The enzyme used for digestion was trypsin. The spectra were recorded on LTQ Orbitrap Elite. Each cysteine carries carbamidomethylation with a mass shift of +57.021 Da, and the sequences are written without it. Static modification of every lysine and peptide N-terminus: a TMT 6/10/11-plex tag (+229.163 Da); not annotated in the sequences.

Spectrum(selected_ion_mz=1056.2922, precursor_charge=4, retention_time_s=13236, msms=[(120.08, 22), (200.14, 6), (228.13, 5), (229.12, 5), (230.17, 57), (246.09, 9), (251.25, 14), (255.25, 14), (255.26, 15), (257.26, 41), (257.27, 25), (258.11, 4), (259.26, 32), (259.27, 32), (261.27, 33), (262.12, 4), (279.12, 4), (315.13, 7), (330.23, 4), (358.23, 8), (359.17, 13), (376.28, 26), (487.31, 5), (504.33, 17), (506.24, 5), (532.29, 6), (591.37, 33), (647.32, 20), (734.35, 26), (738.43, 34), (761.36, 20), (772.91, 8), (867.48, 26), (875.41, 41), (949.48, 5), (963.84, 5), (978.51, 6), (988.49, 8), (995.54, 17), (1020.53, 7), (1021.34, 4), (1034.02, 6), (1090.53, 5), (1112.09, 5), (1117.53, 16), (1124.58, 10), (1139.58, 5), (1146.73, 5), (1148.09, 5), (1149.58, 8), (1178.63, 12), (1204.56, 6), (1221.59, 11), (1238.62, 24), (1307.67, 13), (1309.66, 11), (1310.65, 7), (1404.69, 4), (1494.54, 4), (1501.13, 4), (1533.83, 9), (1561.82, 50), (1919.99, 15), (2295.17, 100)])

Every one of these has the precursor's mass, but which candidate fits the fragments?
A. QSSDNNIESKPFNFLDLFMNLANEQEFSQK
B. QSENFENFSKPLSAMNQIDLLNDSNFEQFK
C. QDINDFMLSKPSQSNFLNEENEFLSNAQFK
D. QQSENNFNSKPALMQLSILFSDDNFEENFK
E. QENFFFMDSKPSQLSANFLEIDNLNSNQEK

A, sequence QSSDNNIESKPFNFLDLFMNLANEQEFSQK.

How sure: 90%
Ions assigned: 376.28 y1; 504.33 y2; 591.37 y3; 738.43 y4; 867.48 y5; 995.54 y6; 1124.58 y7; 1238.62 y8; 1309.66 y9; 358.23 b1; 532.29 b3; 647.32 b4; 761.36 b5; 875.41 b6; 988.49 b7; 1117.53 b8; 1204.56 b9; 1561.82 b10; 1919.99 b13; 2295.17 b16; 1148.09 b16^2+; 487.31 y2-NH3; 978.51 y6-NH3; 1221.59 y8-NH3; 772.91 b10-NH3^2+; 1139.58 b16-NH3^2+; 330.23 a1; 1533.83 a10; 200.14 int NI-CO; 228.13 int NI; 229.12 int LD; 246.09 int MN; 258.11 int EQ; 262.12 int FN; 279.12 int FM; 315.13 int ANE; 359.17 int PFN; 506.24 int PFNF; 734.35 int PFNFLD; 120.08 imm(F); 230.17 whole tag